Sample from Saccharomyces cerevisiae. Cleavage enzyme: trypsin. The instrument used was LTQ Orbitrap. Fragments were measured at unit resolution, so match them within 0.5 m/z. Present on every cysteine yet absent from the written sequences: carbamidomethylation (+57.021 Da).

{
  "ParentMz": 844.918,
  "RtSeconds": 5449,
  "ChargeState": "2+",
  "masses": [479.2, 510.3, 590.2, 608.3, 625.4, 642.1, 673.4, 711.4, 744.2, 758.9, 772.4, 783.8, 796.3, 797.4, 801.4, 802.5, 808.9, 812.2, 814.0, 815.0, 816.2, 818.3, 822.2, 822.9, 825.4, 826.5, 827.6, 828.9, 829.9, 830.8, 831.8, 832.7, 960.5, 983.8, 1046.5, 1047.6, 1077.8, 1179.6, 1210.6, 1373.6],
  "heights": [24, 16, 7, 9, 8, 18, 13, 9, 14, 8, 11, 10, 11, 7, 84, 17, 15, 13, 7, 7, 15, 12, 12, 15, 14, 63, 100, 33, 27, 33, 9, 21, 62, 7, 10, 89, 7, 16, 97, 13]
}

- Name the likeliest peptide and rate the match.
  SNNYYSPLAYYISK[Label:13C(6)] 99%

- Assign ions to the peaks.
  b4: 479.2
b5: 642.1
b6-H2O: 711.4
y13²⁺: 801.4
b7: 826.5
y8: 960.5
y9: 1047.6
y10: 1210.6
y11: 1373.6

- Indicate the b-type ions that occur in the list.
  b4, b5 and b7.